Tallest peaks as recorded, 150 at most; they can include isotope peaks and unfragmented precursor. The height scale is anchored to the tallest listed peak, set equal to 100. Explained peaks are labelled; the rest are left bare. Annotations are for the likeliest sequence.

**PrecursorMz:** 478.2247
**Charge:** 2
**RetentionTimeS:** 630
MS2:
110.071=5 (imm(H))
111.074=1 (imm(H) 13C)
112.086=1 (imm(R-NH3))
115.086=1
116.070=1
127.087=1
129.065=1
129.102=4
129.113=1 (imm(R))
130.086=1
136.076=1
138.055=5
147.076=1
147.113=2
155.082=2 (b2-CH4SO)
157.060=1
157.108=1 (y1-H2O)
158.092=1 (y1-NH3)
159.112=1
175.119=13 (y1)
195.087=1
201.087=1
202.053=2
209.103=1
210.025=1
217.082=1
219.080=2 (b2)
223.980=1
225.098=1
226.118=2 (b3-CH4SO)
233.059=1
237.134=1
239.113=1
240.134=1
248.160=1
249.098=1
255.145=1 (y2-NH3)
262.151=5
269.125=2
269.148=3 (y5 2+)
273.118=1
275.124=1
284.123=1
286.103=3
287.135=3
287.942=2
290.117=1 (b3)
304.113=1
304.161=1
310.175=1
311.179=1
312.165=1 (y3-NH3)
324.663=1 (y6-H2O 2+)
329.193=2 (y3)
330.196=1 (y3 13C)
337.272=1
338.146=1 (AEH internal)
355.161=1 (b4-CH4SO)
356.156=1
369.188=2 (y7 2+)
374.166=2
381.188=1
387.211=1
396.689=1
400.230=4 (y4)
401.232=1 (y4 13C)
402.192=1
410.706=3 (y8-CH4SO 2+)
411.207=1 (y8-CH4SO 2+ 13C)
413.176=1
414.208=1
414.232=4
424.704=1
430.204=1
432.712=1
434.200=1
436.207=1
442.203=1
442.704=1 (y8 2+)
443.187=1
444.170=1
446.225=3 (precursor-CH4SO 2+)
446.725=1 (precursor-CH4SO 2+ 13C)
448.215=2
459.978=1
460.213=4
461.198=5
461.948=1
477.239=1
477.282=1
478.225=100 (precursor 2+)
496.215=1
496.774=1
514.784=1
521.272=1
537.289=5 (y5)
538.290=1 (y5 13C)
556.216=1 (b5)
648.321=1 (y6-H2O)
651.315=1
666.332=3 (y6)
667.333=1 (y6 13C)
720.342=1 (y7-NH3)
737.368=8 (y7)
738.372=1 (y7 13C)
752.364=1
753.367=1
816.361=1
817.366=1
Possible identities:
- AM(ox)AEHAGPR [very strong]
PTMs: oxidation on M2
Intensity explained: 68%
Taxon: Homo sapiens
Observed mass: 954.435 Da

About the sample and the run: Sample organism: Homo sapiens. Sample conditions: clinical group: histologically normal; time: adult; material: frontal cortex; extract: basic reversed-phase peptide fractionation; method: basic reversed-phase fractionation, LTQ Orbitrap Elite; fraction: 05. Proteins were cut into peptides with trypsin. Fragmentation was carried out by HCD.